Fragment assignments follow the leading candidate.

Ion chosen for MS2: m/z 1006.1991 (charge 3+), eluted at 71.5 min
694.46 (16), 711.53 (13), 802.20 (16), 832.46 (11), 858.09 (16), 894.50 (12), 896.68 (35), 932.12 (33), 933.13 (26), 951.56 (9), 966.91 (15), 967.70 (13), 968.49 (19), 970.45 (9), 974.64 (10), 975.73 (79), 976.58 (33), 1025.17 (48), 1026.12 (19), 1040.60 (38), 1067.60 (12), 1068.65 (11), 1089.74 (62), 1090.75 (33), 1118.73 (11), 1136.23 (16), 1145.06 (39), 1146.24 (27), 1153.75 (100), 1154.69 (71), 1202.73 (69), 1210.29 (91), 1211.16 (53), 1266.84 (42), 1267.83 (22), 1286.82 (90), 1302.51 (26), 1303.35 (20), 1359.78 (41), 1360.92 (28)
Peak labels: y8 894.50 | y16^2+ 896.68 | y17^2+ 932.12 | y18^2+ 975.73 | y19^2+ 1025.17 | y20^2+ 1089.74 | y21^2+ 1153.75 | y22^2+ 1210.29 | y23^2+ 1266.84 | y24^2+ 1302.51 | y25^2+ 1359.78 | b9 968.49 | b10 1067.60 | b18^2+ 970.45 | b7-NH3 694.46 | b9-NH3 951.56 | b7 or y13^2+ 711.53 | b10 isotope 1068.65
Candidate sequences:
1) ANIDALLQEVSAEQLNQTALGLAHNLNR	90%
Modified residues: none | Calculated mass: 3015.5738 Da | Precursor error: +0.6 ppm | Explained intensity: 49% | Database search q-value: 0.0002 | From protein: Nucleolar protein (TCDM_03142, V5BK67) | Protein positions: 103-130 | Order not fixed by the main ion series: A1-I3, E13-T18, A19-L20, G21-R28

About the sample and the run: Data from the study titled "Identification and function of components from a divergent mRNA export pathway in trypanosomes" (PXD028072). Taxon: Trypanosoma cruzi Dm28c. The study looks for protein interactors of the mRNA export factors TcSub2 and TceIF4AIII in Trypanosoma cruzi, to find new parts of the trypanosome mRNA maturation and export machinery. Each bait purification is paired with a wild-type control purification. Sample details: strain: Dm28c; genotype: wild type. Proteins were digested with trypsin. The peptides were measured on LTQ Orbitrap XL ETD. MS2 resolution: low (0.5 m/z tolerance).